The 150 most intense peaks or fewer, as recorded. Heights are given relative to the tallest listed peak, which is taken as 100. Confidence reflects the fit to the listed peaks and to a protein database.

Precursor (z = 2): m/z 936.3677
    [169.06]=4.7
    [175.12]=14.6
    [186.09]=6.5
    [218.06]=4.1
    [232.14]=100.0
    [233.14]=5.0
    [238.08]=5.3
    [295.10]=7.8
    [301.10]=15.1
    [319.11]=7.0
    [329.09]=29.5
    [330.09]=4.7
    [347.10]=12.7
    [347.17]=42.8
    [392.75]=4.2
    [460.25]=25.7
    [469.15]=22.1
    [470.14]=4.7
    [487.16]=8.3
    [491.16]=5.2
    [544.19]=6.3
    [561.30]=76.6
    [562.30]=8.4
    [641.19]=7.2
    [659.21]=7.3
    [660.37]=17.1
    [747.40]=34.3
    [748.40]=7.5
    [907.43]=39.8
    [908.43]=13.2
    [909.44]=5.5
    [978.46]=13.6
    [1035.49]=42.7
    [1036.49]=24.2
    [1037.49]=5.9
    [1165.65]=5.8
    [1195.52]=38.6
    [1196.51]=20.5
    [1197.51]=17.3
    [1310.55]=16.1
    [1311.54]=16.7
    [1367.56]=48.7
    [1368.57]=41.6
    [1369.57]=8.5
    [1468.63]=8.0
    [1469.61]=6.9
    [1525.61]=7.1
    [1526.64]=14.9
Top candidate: EGC[Carbamidomethyl]GTGDC[Carbamidomethyl]GAC[Carbamidomethyl]SVTLDGR (0.99)
Monoisotopic mass: 1870.7244 Da
Explained intensity: 82%
Backbone bonds with an ion: 14 of 17
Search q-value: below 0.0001
Source protein: Xanthine dehydrogenase family protein, small subunit (SPOA0413, Q5LKG8)
Position in protein: 40-57
Precursor neutral mass: 1870.721 Da
Fragment annotation: 232.14: y2; 561.30: y5; 1367.56: y13; 347.17: y3; 1035.49: y10; 1368.57: y13+i; 907.43: y8; 1195.52: y11; 747.40: y7; 329.09: b3-H2O; 460.25: y4; 1036.49: y10+i; 1196.51: y11+i; 1197.51: y11+2i; 660.37: y6; 1310.55: y12; 175.12: y1; 978.46: y9; 908.43: y8+i; 347.10: b3; 1369.57: y13+2i; 562.30: y5+i; 487.16: b5-H2O; 748.40: y7+i; 659.21: b7-H2O; 319.11: a3; 233.14: y2+i; 169.06: b2-H2O; 218.06: internal GC[Carbamidomethyl]

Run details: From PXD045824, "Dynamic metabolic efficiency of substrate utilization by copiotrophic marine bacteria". Organisms in this study: Alteromonas macleodii and Ruegeria pomeroyi DSS-3. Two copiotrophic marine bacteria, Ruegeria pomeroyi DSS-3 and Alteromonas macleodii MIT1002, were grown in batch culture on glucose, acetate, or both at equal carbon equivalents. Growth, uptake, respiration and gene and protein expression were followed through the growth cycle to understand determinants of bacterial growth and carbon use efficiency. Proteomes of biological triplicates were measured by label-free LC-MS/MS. Sample conditions: strain: DSS-3; material: cells; medium: acetate. The digesting enzyme was trypsin. Acquisition was done on Orbitrap Fusion.